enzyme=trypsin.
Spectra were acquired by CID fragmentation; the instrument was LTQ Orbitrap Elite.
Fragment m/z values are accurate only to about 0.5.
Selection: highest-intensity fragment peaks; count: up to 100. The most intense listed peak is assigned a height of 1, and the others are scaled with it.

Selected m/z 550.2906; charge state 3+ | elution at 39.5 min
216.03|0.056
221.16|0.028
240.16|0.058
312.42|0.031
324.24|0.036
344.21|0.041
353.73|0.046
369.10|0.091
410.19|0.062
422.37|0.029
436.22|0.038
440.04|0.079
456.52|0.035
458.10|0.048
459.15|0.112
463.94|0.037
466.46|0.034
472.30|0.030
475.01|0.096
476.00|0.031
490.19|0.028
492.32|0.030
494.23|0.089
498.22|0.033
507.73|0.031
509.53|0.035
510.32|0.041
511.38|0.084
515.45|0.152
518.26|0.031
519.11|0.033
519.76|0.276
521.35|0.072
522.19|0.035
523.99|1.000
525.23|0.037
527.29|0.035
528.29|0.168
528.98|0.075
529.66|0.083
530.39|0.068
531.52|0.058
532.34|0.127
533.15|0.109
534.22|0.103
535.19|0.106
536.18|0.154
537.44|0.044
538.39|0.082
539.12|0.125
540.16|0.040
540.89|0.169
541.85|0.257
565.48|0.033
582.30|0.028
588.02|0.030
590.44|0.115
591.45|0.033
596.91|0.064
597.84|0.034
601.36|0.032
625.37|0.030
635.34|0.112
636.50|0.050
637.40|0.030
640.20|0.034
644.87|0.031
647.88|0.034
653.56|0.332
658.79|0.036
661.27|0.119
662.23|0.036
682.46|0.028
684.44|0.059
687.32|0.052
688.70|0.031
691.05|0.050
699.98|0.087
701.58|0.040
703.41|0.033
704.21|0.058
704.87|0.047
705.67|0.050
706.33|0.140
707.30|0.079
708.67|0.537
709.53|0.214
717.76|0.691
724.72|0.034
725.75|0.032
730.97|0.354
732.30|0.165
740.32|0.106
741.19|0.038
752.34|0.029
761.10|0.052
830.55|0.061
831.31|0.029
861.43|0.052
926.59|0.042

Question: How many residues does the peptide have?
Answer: 14 residues in total.

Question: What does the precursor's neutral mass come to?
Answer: 1647.850 Da, calculated as (m/z − 1.00728) × 3.

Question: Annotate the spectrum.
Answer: 635.34 (y5) | 706.33 (y6) | 475.01 (y8²⁺) | 532.34 (y9²⁺) | 653.56 (y11²⁺) | 717.76 (y12²⁺) | 216.03 (b2) | 344.21 (b3) | 636.50 (y5 13C) | 707.30 (y6 13C)

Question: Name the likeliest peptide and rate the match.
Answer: SKQLEDELATMQKK
Confidence: 99%

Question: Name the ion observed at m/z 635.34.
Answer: m/z 635.34 is due to y5, that is, the last 5 residues (TMQKK), charge 1+.

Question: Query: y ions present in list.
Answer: y5, y6, y8, y9, y11 and y12.

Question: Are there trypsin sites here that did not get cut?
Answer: 2, after K2 and K13.

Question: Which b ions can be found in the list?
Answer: b2 and b3.